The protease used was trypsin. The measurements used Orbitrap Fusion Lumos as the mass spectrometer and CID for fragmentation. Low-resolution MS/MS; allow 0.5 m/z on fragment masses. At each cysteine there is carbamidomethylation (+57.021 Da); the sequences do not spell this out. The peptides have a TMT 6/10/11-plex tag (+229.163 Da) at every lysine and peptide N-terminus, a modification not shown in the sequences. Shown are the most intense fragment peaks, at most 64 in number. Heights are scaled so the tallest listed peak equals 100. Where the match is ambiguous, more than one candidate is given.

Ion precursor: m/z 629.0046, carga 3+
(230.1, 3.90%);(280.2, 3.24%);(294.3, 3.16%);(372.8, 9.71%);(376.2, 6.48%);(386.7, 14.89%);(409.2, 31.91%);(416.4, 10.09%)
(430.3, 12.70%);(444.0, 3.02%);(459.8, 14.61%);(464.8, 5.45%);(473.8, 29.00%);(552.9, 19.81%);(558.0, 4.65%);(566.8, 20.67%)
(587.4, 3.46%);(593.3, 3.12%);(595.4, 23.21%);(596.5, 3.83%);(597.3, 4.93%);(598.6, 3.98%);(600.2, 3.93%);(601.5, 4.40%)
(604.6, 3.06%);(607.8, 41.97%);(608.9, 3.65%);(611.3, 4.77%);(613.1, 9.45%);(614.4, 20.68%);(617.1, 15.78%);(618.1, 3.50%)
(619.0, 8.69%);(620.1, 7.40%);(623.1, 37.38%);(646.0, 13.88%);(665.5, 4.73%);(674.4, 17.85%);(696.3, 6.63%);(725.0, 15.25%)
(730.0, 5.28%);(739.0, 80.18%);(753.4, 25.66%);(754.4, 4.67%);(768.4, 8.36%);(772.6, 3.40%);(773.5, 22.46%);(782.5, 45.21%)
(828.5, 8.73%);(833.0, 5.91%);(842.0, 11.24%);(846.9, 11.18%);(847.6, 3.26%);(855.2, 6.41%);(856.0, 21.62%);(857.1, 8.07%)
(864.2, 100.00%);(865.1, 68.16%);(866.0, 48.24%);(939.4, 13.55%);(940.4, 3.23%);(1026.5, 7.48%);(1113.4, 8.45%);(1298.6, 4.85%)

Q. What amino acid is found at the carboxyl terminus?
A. R = arginine.

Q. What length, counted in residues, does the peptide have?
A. The peptide is 13 residues long.

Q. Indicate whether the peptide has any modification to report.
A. No, none to report.

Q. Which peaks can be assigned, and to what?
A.
739.0 b10^2
782.5 b11^2
623.1 p-18^3
409.2 y3
473.8 b5^2
753.4 y7
595.4 y5 or b7^2
773.5 b11-18^2
856.0 b12^2
566.8 b6^2
674.4 b9^2
386.7 b3^2
646.0 b8^2
939.4 y8
430.3 b4^2
846.9 b12-18^2
1113.4 y10
1026.5 y9
696.3 y6
730.0 b10-18^2
1298.6 y12
665.5 b9-18^2
754.4 y7 iso1
587.4 b1
772.6 b3
940.4 y8 iso1
294.3 b1^2

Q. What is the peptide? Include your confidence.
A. KGQSSWGTGESFR, almost certain

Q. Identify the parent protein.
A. Lamin-B2 (LMNB2, Q03252), residues 549 to 561.